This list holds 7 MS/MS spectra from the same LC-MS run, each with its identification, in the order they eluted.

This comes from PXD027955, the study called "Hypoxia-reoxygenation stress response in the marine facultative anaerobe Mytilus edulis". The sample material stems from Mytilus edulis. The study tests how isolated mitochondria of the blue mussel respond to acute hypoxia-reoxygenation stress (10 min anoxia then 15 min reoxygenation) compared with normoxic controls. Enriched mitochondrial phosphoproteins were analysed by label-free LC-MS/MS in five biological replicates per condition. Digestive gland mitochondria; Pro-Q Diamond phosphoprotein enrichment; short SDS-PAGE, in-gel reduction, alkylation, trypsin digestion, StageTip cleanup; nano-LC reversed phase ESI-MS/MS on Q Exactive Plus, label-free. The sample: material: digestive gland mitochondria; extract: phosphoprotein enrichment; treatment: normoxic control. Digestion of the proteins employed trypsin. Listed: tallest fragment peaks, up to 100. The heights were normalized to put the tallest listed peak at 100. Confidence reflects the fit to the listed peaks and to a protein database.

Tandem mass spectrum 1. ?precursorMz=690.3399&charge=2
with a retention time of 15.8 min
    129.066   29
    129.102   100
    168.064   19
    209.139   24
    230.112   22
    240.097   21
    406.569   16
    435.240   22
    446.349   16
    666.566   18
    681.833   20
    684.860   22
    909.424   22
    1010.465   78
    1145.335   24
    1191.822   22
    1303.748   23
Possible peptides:
#1 QQITC[Carbamidomethyl]QSVC[Carbamidomethyl]KK, probability 90%
Elemental formula: C55H98N18O19S2; Explained intensity: 53%
Annotated peaks: 129.10: y1-H2O; 1010.47: y8; 435.24: y3; 909.42: y7; 240.10: b2-NH3; 681.83: parent-NH3²⁺

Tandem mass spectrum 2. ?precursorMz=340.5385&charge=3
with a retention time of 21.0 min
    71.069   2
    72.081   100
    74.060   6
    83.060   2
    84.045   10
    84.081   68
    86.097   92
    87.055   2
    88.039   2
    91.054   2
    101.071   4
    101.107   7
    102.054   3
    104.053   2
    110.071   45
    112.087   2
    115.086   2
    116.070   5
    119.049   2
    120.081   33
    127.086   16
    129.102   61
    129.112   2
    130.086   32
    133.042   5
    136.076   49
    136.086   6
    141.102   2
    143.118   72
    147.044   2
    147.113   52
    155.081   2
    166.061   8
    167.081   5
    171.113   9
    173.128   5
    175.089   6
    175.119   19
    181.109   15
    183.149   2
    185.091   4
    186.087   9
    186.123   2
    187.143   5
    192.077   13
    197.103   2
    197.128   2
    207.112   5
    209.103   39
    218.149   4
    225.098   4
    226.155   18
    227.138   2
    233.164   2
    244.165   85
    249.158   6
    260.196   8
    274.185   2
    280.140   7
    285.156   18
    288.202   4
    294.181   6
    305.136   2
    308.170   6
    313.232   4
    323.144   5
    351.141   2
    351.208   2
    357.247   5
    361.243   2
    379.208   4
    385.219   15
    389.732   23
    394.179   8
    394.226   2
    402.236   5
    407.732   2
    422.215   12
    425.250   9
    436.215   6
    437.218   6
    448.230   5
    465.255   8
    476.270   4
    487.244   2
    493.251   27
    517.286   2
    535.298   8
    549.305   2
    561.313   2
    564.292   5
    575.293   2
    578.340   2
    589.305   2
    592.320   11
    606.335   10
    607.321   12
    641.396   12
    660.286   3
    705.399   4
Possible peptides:
#1 AVAHANVLPK, probability 99%
Elemental formula: C46H78N14O12; Explained intensity: 67%
Annotated peaks: 72.08: imm(V); 86.10: imm(L/I); 244.17: y2; 143.12: a2; 84.08: imm(K-NH3); 129.10: y1-H2O; 147.11: y1; 110.07: imm(H); 209.10: internal AH; 130.09: y1-NH3; 389.73: y7²⁺; 226.16: y2-H2O; 285.16: internal ANV; 181.11: internal AH-CO; 641.40: y6; 422.22: internal HANV; 425.25: y8²⁺; 186.09: internal AN; 171.11: b2; 394.18: internal AHAN; 280.14: internal AHA; 101.11: imm(K); 74.06: y1²⁺; 308.17: internal VAH; 357.25: y3; 323.14: internal HAN; 564.29: b6; 379.21: b4; 227.14: y2-NH3; 87.06: imm(N)

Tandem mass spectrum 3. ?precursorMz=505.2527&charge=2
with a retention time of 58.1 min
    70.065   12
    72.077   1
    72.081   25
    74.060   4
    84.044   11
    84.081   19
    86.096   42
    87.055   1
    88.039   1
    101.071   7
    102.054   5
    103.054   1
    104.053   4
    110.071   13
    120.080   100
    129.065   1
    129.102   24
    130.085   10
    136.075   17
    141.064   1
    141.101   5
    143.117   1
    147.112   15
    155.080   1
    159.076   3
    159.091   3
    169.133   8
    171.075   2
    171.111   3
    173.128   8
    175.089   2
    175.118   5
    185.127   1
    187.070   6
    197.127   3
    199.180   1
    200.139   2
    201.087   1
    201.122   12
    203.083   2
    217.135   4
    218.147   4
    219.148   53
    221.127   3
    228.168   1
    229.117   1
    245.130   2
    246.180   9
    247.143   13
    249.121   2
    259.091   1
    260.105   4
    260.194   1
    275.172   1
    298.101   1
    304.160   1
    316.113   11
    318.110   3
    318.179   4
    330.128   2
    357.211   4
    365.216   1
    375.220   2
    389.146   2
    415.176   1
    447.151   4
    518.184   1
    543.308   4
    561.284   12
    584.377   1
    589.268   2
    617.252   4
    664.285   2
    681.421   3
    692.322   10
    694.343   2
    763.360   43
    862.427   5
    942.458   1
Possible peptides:
#1 FVAMGEEVK, probability 99%
Elemental formula: C45H72N10O14S; Explained intensity: 70%
Annotated peaks: 120.08: imm(F); 219.15: a2; 763.36: y7; 72.08: imm(V); 129.10: y1-H2O; 84.08: imm(K-NH3); 147.11: y1; 247.14: b2; 561.28: y5; 201.12: internal EV-CO; 84.04: imm(E-H2O); 316.11: internal GEE; 692.32: y6; 130.09: y1-NH3; 246.18: y2; 187.07: internal GE; 102.05: imm(E); 862.43: y8; 357.21: y3-H2O; 318.18: b3; 447.15: internal MGEE; 104.05: imm(M); 260.11: internal AMG; 159.08: internal GE-CO; 318.11: internal MGE; 171.11: internal VA; 389.15: internal AMGE; 375.22: y3; 175.09: internal AM-CO; 203.08: internal AM; 229.12: internal EV; 259.09: internal EE; 298.10: internal GEE-H2O; 228.17: y2-H2O; 143.12: internal VA-CO

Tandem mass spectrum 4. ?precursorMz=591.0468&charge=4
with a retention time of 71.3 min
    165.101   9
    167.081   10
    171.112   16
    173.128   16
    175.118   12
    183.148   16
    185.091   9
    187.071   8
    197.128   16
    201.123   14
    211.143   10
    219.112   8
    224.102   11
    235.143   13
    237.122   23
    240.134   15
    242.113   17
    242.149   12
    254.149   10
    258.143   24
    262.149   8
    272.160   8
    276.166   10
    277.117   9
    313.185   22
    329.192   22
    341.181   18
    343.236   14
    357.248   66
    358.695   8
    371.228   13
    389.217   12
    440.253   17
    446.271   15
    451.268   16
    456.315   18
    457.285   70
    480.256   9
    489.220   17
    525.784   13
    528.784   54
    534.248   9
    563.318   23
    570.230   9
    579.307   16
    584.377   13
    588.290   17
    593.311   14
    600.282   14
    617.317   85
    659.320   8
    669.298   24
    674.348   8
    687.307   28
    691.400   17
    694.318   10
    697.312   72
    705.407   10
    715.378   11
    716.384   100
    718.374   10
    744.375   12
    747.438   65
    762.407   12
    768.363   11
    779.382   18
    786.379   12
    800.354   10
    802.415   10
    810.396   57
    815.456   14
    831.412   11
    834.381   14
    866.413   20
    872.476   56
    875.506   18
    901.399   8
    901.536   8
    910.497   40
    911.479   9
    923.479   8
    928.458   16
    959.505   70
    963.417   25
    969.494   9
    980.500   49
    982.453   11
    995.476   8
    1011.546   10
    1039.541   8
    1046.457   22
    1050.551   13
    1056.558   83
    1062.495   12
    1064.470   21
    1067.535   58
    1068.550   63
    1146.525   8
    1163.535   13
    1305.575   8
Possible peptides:
#1 AAVYADHTVFETPSGVVC[Carbamidomethyl]PGRK, probability 90%
Elemental formula: C104H161N29O32S; Explained intensity: 31%
Annotated peaks: 716.38: y6; 617.32: y5; 1056.56: y10; 457.29: y4; 959.51: y9; 872.48: y8; 528.78: y10²⁺; 341.18: internal PSGV; 242.11: internal PSG; 928.46: b9; 579.31: y11²⁺; 815.46: y7; 600.28: internal PSGVVC[Carbamidomethyl]; 242.15: b3; 224.10: internal PSG-H2O; 480.26: y9²⁺; 358.70: y6²⁺; 1039.54: y10-NH3
Another precursor seems to contribute: ISGLIYEETR, charge 2, m/z 590.81; its peaks: 175.12: y1; 201.12: b2; 258.14: b3; 276.17: y2; 371.23: b4; 534.25: y4; 697.31: y5; 810.40: y6; 923.48: y7; 980.50: y8; 1067.54: y9

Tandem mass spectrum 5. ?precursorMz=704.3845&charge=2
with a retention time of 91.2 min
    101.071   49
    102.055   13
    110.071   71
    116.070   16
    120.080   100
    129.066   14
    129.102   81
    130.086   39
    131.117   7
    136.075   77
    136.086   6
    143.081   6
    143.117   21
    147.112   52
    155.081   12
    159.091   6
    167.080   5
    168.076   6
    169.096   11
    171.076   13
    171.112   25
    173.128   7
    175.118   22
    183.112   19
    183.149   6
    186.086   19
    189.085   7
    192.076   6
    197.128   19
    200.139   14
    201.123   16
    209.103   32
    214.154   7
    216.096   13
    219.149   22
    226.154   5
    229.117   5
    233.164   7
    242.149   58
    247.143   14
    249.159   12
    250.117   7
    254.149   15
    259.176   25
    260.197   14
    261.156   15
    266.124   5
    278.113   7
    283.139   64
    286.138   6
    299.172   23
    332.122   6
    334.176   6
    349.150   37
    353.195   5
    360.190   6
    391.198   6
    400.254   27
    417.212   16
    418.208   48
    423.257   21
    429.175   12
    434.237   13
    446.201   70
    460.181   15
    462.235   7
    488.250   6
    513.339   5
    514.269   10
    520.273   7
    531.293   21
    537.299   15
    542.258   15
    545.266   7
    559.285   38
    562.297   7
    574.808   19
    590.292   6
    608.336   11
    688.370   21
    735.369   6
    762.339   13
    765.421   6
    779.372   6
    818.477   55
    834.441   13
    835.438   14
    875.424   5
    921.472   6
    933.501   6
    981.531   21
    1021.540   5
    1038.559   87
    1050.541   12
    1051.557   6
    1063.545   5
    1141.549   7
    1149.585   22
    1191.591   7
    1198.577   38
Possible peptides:
#1 AGLQGYIPANYIK, probability 99%
Elemental formula: C66H102N16O18; Explained intensity: 48%
Annotated peaks: 1038.56: y9; 129.10: y1-H2O; 136.08: imm(Y); 446.20: internal PANY; 283.14: internal PAN; 242.15: b3; 818.48: y7; 147.11: y1; 101.07: a2; 130.09: y1-NH3; 559.29: internal PANYI; 349.15: internal QGY; 299.17: internal GLQ; 1149.59: y10-NH3; 688.37: y6-NH3; 981.53: y8; 423.26: y3; 537.30: y4; 260.20: y2; 129.07: b2; 608.34: y5; 520.27: y4-NH3; 462.24: internal LQGY; 214.15: a3; 562.30: a6; 391.20: internal NYI; 334.18: internal GYI; 590.29: b6; 1021.54: y9-NH3; 353.20: y6²⁺

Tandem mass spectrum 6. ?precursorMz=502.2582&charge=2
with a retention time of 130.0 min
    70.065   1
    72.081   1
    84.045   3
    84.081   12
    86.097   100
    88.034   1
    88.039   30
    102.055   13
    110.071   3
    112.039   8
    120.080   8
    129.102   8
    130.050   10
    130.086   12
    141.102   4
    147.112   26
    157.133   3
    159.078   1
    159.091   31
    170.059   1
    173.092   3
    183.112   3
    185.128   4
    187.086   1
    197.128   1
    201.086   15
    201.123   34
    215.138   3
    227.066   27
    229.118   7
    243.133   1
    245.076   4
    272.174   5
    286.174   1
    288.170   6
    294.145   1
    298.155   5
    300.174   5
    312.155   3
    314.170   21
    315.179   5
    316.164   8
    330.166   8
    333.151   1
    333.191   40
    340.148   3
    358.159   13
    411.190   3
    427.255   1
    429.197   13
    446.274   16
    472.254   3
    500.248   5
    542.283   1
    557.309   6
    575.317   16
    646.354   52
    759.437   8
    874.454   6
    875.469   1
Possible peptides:
#1 [Acetyl]-SDLAELWK, probability 99%
Elemental formula: C46H70N10O15; Explained intensity: 88%
Annotated peaks: 86.10: imm(L/I); 646.35: y5; 333.19: y2; 201.12: internal DL-CO; 159.09: imm(W); 88.04: imm(D); 227.07: b2-H2O; 147.11: y1; 314.17: internal LAE; 575.32: y4; 446.27: y3; 201.09: internal AE; 358.16: b3; 102.06: a1; 429.20: b4; 84.08: imm(K-NH3); 130.09: y1-NH3; 130.05: b1; 759.44: y6; 129.10: y1-H2O; 316.16: y2-NH3; 330.17: a3; 229.12: internal DL; 557.31: y4-H2O; 500.25: internal AELW; 315.18: y2-H2O; 245.08: b2; 185.13: internal LA; 173.09: internal AE-CO; 411.19: b4-H2O; 215.14: internal EL-CO; 157.13: internal LA-CO; 84.05: imm(E-H2O); 340.15: b3-H2O; 427.26: internal LAEL; 243.13: internal EL

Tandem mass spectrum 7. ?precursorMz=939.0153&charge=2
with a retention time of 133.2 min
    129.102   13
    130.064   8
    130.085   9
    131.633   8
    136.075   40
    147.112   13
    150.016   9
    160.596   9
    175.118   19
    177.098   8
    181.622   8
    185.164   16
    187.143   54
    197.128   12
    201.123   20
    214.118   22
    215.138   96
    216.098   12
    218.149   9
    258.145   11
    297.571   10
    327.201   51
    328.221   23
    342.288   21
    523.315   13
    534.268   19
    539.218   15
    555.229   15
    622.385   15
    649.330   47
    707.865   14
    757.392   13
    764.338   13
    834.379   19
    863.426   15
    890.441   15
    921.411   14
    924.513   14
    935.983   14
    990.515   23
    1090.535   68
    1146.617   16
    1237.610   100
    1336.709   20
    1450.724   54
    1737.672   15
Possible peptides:
#1 TILVNVFGGIVDC[Carbamidomethyl]ATVAK, probability 99%
Elemental formula: C84H141N21O25S; Explained intensity: 61%
Annotated peaks: 1237.61: y12; 215.14: b2; 1090.54: y11; 187.14: a2; 1450.72: y14; 327.20: internal LVN; 649.33: y6; 328.22: b3; 214.12: internal VN; 201.12: y2-NH3; 863.43: y8; 622.39: b6-H2O; 147.11: y1; 129.10: y1-H2O; 523.32: b5-H2O; 197.13: b2-H2O; 130.09: y1-NH3; 218.15: y2